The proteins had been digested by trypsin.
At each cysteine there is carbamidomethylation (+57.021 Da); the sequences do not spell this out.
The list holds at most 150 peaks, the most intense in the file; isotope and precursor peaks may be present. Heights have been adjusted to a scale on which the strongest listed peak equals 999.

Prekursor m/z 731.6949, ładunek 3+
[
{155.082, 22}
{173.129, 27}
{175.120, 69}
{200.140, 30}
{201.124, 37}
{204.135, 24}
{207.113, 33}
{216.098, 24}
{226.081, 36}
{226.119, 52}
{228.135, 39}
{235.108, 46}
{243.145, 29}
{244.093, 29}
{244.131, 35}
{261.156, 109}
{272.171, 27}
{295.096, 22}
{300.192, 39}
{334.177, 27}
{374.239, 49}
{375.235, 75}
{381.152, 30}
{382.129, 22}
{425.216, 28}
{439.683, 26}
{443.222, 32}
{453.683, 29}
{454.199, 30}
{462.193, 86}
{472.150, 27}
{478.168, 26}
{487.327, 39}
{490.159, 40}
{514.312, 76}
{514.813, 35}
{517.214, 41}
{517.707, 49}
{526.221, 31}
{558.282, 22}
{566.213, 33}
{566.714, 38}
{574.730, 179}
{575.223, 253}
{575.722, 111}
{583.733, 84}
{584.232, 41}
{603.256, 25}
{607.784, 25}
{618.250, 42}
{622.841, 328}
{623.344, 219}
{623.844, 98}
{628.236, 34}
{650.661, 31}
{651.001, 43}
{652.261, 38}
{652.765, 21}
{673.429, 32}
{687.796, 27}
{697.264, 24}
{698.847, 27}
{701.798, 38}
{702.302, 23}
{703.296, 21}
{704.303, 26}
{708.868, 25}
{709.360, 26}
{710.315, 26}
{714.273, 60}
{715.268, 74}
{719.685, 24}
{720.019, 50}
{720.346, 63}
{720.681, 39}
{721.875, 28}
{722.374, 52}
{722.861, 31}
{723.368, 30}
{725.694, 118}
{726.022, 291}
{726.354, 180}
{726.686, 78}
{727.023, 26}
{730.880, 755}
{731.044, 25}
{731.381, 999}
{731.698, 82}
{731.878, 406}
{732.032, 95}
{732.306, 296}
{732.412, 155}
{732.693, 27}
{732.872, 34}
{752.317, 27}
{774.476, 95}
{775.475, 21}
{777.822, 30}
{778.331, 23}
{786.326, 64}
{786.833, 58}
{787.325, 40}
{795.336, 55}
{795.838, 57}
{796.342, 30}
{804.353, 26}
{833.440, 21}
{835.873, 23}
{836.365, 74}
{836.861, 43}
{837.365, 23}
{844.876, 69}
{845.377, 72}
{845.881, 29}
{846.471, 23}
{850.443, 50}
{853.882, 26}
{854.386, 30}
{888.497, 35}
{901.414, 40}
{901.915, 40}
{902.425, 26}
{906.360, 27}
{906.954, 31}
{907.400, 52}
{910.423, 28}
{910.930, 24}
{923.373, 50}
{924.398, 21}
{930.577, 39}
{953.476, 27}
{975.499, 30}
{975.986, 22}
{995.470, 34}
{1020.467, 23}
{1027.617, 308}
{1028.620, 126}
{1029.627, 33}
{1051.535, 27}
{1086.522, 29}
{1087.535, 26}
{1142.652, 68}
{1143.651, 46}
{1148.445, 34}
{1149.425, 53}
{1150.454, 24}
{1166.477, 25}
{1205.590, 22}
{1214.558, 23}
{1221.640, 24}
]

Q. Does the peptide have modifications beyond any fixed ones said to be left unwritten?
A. No, nothing to report.

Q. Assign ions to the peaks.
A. y2+ +NK = 261.156, y3+ +L = 374.239, y4+ +L = 487.327, y6+ +SV = 673.429, y7+ +T = 774.476, y9+ +GV = 930.577, y10+ +P = 1027.617, y10++ = 514.312, y11+ +D = 1142.652, y17++ = 906.954, y18++ +H = 975.499, b2+ +QD = 244.093, b3+ +H = 381.152, b7+ = 786.326, b8+ +H = 923.373, b8++ = 462.193, b9++ +Q = 526.221, b10+ +D = 1166.477, b10++ = 583.733, b13++ +PGV = 710.315, b15++ +TS = 804.353, b16++ +V = 853.882, b17++ +L = 910.423, y2-H2O+ = 243.145, y2-NH3+ = 244.131, b2-H2O+ = 226.081, b4-NH3+ = 478.168, b8-NH3+ = 906.360, b8-NH3++ = 453.683, b9-H2O++ = 517.214, b9-NH3++ = 517.707, b10-H2O+ = 1148.445, b10-NH3+ = 1149.425, b10-H2O++ = 574.730, b10-NH3++ = 575.223, b12-NH3++ = 652.261, b13-NH3++ = 701.798, b14-NH3++ = 752.317, b15-H2O++ = 795.336, b16-H2O++ = 844.876, b17-H2O++ = 901.414, a2+ = 216.098, precursor-H2O+++ = 725.694, precursor-NH3+++ = 726.022, precursor+++ = 731.698, int. PG = 155.082, int. VT-CO = 173.129, int. LN-CO = 200.140, int. VT = 201.124, int. FS-CO = 207.113, int. LN = 228.135, int. FS = 235.108, int. SVL = 300.192, y10++ iso1 = 514.813, b10-NH3++ iso1 = 575.722, b10++ iso1 = 584.232, b12-NH3++ iso1 = 652.765, b13-NH3++ iso1 = 702.302, precursor-NH3+++ iso1 = 726.354, precursor-NH3+++ iso2 = 726.686, precursor-NH3+++ iso3 = 727.023, precursor+++ iso1 = 732.032, y7+ iso1 = 775.475, b7+ iso1 = 787.325, b15-H2O++ iso1 = 795.838, b15-H2O++ iso2 = 796.342, b16-H2O++ iso1 = 845.377, b16-H2O++ iso2 = 845.881, b16++ iso1 = 854.386, b17-H2O++ iso1 = 901.915, b17-H2O++ iso2 = 902.425, b17++ iso1 = 910.930, y10+ iso1 = 1028.620, y10+ iso2 = 1029.627, y11+ iso1 = 1143.651

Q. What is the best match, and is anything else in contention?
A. QDHNGFSHQDPGVTSVLLNK
Certainty: almost certain
Alternatives: none close

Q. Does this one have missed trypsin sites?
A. No, none.

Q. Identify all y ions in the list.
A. y2, y3, y4, y6, y7, y9, y10, y11, y17 and y18.

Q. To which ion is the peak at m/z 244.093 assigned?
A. m/z 244.093 is labelled b2+, which refers to the first 2 residues (QD), charge 1+.